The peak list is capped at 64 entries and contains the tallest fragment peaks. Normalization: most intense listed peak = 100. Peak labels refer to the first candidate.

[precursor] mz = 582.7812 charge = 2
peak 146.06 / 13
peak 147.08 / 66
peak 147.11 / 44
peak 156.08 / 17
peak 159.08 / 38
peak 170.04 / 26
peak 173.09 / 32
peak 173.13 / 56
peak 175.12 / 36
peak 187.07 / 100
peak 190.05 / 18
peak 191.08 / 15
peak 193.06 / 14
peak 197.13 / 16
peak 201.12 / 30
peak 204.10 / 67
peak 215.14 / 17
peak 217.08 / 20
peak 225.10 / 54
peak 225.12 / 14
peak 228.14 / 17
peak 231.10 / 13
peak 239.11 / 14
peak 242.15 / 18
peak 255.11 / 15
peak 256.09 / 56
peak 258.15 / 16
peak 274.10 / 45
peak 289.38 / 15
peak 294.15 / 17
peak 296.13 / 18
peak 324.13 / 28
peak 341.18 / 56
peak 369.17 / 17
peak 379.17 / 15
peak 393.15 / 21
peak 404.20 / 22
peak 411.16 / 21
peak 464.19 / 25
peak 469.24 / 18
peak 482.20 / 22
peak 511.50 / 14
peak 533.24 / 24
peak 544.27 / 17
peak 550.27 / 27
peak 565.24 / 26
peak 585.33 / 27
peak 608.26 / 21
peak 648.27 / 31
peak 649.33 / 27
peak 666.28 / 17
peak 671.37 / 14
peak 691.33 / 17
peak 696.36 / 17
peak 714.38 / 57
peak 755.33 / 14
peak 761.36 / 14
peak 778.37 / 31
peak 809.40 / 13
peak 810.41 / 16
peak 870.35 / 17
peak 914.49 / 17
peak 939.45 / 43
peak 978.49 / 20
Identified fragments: y1 +K 147.11, y2 +M[+15.9949] 294.15, y4 +QQ 550.27, y5 +V 649.33, y6 +E 778.37, y8 +SL 978.49, b2 +AD 187.07, b3 +S 274.10, y4-NH3 533.24, y5-CH4SO 585.33, y8-CH4SO 914.49, b3-H2O 256.09, b4-H2O 369.17, a2 159.08
Potential peptides: {"ADSLEVQQM[+15.9949]K": "high, 99%"}
Mods: oxidation on M9 | Elemental formula: C47H81N13O19S | Error: -1.2 ppm | Explained intensity: 29% | Bonds covered: 7 of 9 | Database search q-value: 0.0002 | Protein: Merlin (NF2, P35240) | Protein positions: 313-322 | Organism: Homo sapiens | Measured neutral mass: 1163.548 Da | Residues whose order the peaks leave open: A1-D2

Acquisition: Taxon: Homo sapiens. Sample details: material: cells; extract: streptavidin pull-down of biotinylated proteins. Enzymatic digestion was performed using trypsin. Recorded on Q Exactive HF. Charge deconvolution was applied to those fragments whose charge was readable.